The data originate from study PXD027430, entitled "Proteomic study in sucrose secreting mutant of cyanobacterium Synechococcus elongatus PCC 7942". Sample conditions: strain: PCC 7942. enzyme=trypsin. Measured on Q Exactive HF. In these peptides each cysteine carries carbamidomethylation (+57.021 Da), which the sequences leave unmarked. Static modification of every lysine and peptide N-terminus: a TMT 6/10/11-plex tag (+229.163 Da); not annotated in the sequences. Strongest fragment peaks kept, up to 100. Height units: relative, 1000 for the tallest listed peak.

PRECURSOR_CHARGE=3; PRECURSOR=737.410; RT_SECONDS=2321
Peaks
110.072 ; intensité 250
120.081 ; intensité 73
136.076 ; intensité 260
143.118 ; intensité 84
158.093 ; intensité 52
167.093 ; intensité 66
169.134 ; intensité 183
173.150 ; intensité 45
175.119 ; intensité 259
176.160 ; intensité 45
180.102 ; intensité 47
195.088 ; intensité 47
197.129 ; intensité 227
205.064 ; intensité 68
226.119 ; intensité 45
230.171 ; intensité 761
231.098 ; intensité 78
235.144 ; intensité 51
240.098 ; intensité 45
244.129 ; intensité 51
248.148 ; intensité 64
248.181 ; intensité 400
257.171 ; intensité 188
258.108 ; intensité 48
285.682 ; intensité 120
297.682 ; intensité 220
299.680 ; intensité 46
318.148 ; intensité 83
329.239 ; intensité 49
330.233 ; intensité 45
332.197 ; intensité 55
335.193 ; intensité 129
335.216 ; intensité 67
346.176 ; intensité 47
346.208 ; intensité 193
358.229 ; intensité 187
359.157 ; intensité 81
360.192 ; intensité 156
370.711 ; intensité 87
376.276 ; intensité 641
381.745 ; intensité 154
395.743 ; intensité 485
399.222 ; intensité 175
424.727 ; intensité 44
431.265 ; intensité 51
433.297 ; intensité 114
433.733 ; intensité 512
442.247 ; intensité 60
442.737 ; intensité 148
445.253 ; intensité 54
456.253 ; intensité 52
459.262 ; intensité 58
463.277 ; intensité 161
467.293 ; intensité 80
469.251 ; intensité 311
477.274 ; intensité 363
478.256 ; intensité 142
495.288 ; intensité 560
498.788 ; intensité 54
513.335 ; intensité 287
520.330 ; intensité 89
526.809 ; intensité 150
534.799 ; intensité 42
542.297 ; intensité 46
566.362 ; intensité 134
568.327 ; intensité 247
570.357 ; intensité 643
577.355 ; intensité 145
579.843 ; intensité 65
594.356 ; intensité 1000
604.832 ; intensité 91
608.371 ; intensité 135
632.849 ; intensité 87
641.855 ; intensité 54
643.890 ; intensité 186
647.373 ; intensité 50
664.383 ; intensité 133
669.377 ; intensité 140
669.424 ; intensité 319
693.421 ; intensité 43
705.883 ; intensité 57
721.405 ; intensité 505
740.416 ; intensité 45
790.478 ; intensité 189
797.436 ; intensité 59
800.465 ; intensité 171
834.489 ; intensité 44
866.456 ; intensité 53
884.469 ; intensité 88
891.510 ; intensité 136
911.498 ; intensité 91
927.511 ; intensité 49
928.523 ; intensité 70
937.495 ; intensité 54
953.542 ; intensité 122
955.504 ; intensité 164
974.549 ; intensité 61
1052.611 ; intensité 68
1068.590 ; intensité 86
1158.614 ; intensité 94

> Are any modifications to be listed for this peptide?
No modifications to list.

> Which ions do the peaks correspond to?
* 110.072 = Imm-H
* 136.076 = Imm-Y
* 167.093 = GH-CO internal
* 169.134 = VP-CO internal
* 195.088 = GH internal
* 197.129 = VP internal
* 230.171 = cleaved tag
* 231.098 = TE internal
* 240.098 = EQ-H2O internal
* 248.148 = b2^2
* 257.171 = y2^2
* 258.108 = EQ internal
* 285.682 = y3^2
* 297.682 = b3^2
* 330.233 = a1
* 335.216 = y4^2
* 346.208 = b4^2
* 358.229 = b1
* 359.157 = TEQ internal
* 360.192 = PVY internal
* 376.276 = y1
* 395.743 = b5^2
* 456.253 = y6-NH3^2
* 459.262 = VPVY internal
* 467.293 = a2
* 477.274 = b6^2
* 478.256 = b2-NH3
* 495.288 = b2
* 513.335 = y2
* 526.809 = b7^2
* 566.362 = a3
* 568.327 = b8-H2O^2
* 570.357 = y3
* 594.356 = b3
* 632.849 = b9-H2O^2
* 641.855 = b9^2
* 669.424 = y4
* 705.883 = b10^2
* 790.478 = b5
* 800.465 = y5
* 911.498 = y6-NH3
* 928.523 = y6
* 953.542 = b6
* 1052.611 = b7
* 1158.614 = y8

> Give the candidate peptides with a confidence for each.
1. QHVPVYVTEQMVGHK (0.99)

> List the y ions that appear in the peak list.
y1, y2, y3, y4, y5, y6 and y8.